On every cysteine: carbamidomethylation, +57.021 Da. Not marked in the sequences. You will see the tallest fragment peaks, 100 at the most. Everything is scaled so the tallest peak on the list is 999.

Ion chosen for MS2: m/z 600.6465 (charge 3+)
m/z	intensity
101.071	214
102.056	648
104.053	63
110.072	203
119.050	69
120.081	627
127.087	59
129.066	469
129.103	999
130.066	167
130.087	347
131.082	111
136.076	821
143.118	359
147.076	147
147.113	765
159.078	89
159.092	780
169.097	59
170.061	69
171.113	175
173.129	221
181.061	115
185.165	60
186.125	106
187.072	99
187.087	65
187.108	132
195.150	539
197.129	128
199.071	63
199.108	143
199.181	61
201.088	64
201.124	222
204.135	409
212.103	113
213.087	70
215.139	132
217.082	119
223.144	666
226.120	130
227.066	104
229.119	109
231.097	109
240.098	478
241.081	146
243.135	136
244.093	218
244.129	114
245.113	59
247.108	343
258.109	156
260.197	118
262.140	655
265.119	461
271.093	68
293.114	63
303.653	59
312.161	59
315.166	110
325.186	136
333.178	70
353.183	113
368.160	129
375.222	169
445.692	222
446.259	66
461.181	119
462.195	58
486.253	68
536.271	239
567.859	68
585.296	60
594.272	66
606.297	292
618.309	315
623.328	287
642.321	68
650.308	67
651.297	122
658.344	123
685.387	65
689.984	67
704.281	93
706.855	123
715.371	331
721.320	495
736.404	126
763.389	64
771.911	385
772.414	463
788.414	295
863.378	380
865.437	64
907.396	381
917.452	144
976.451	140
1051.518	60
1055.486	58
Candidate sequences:
1. EQLNRIEEGLDQIN[+0.9840]K (99%)
Chemical formula: C75H126N22O29
Monoisotopic mass: 1798.9061 Da
Share of listed intensity explained: 37%
Cleavages seen: 9 of 14
Protein's organism: Homo sapiens
Residues whose order the peaks leave open: E1-Q2, R5-E7, G9-L10, D11-Q12
Interpreted peaks: 129.103 y1-H2O+, 147.113 y1+, 262.140 y2+, 102.056 a1+, 240.098 b2-H2O+, 772.414 y13++ isotope, 771.911 y13++, 130.087 y1-NH3+, 715.371 y12++, 618.309 y5+, 788.414 y7+, 623.328 b5-H2O+, 101.071 Imm-Q, 375.222 y3+, 258.109 b2+, 241.081 b2-NH3+, 917.452 y8+, 736.404 b6-H2O+, 706.855 y12-NH3++, 658.344 y11++, 244.129 y2-H2O+, 353.183 b3-H2O+, 486.253 y4-NH3+, 763.389 y13-NH3++, 1051.518 b9-H2O+, 312.161 b5-H2O++, 245.113 y2-NH3+
Further peaks fit a co-eluting peptide: EYWDCLEGK, charge 2, m/z 600.26; its peaks: 204.135 y2+, 293.114 b2+, 333.178 y3+, 446.259 y4+, 721.320 y6+, 907.396 y7+

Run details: Organism of origin: Homo sapiens. The sample: material: colorectal tissue, microdissected cells (FFPE); clinical group: adenoma. The digestion used trypsin. Dissociation method: HCD.